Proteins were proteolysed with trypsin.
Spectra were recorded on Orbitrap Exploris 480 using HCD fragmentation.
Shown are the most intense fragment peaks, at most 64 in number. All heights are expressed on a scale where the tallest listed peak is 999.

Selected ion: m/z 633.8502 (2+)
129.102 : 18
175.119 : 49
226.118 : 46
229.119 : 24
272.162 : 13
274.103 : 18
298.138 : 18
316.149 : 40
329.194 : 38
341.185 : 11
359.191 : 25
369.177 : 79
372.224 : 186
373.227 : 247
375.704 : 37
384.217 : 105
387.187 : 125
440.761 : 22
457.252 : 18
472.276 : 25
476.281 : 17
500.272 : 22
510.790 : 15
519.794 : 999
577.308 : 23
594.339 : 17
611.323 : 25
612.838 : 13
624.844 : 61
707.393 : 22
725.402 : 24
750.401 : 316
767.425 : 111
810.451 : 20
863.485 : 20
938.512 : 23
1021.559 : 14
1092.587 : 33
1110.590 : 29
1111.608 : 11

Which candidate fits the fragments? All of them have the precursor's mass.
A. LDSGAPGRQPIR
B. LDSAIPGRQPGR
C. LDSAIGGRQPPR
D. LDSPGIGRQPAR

Candidate B, LDSAIPGRQPGR. Ion types: b and y; matched: 7 for A, 16 for B, 12 for C and 8 for D.

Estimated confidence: 99%
Peak annotations: 519.794 y10++; 750.401 y7-NH3+; 387.187 b4+; 767.425 y7+; 384.217 y7++; 369.177 b4-H2O+; 624.844 precursor-H2O++; 175.119 y1+; 226.118 internal-QP; 316.149 b3+; 329.194 y3+; 375.704 y7-NH3++; 1092.587 b11+; 472.276 a5+; 359.191 a4+; 229.119 b2+; 577.308 y11++; 938.512 b9+; 500.272 b5+; 440.761 y8++; 810.451 b8+; 863.485 y8-NH3+; 457.252 y4+; 274.103 internal-DSA; 298.138 b3-H2O+; 476.281 y9++; 510.790 y10-H2O++; 1021.559 y10-NH3+; 272.162 internal-SAI